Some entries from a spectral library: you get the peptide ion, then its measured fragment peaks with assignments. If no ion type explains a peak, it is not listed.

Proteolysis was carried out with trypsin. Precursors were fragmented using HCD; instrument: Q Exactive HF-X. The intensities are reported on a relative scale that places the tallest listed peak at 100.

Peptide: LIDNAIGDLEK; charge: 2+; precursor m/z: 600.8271
1) 84.045,3.88 "immonium E-H2O"
2) 84.081,9.59 "immonium K-NH3"
3) 86.097,100.00 "immonium L/I"
4) 129.102,13.92 "y1-H2O"
5) 130.086,5.12 "y1-NH3"
6) 147.113,10.97 "y1"
7) 199.181,90.19 "a2"
8) 201.124,3.87 "internal-ID-CO"
9) 227.175,18.41 "b2"
10) 229.119,3.75 "internal-ID"
11) 230.077,5.87 "internal-DN"
12) 258.144,4.62 "y2-H2O"
13) 276.156,4.88 "y2"
14) 301.114,11.66 "internal-DNA"
15) 324.195,7.20 "b3-H2O"
16) 342.204,4.14 "b3"
17) 389.240,10.46 "y3"
18) 414.197,7.64 "internal-IDNA"
19) 504.270,4.06 "y4"
20) 527.282,4.54 "b5"
21) 561.288,25.63 "y5"
22) 674.371,17.64 "y6"
23) 745.413,11.83 "y7"
24) 859.453,10.07 "y8"
25) 974.478,44.87 "y9"
26) 1087.565,4.82 "y10"
Posterior probability: 99%

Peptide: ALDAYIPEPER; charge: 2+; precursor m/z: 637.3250
1) 136.076,13.31 "immonium Y"
2) 157.134,35.62 "a2"
3) 175.119,13.48 "y1"
4) 185.129,21.79 "b2"
5) 187.072,2.89 "internal-DA"
6) 207.113,2.57 "internal-AY-CO"
7) 211.144,1.58 "internal-IP"
8) 227.104,2.38 "internal-PE"
9) 229.118,3.49 "internal-LD"
10) 235.108,6.20 "internal-AY"
11) 300.156,34.18 "b3"
12) 343.198,4.53 "a4"
13) 348.193,4.03 "internal-AYI"
14) 350.135,14.92 "internal-DAY"
15) 371.192,15.39 "b4"
16) 384.188,7.44 "y3-NH3"
17) 401.214,20.17 "y3"
18) 463.219,5.63 "internal-LDAY"
19) 506.262,8.67 "a5"
20) 516.249,1.62 "b5-H2O"
21) 534.256,13.05 "b5"
22) 610.287,3.47 "y5-NH3"
23) 627.310,100.00 "y5"
24) 740.394,27.59 "y6"
25) 903.457,21.90 "y7"
26) 974.496,9.90 "y8"
27) 1089.521,20.94 "y9"
Posterior probability: 99%